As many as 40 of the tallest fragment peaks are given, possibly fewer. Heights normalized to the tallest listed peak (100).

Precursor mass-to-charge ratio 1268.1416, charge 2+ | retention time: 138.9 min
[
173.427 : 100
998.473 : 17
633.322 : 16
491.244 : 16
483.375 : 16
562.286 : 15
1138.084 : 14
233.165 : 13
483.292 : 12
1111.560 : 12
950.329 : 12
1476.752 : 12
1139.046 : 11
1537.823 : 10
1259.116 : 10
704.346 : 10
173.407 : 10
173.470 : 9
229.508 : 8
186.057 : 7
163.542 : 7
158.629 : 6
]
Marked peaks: 491.244: y5, 562.286: y6, 633.322: y7, 704.346: y8, 1111.560: y11, 1138.084: y21(2+), 233.165: a2, 1259.116: prec-H2O(2+)
ID: IFATYTQEQVDKIFFAAASAADK, high, 90%
PTMs: none; Chemical formula: C117H175N27O36; Error: -0.3 ppm; Cleavages seen: 6 of 22; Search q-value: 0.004; Precursor neutral mass: 2534.269 Da

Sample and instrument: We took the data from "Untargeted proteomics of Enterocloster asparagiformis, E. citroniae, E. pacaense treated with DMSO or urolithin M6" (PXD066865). Sample details: material: cell lysate; treatment: vehicle (DMSO); time: 4 h. The digestion used trypsin. Acquisition was done on Orbitrap Fusion.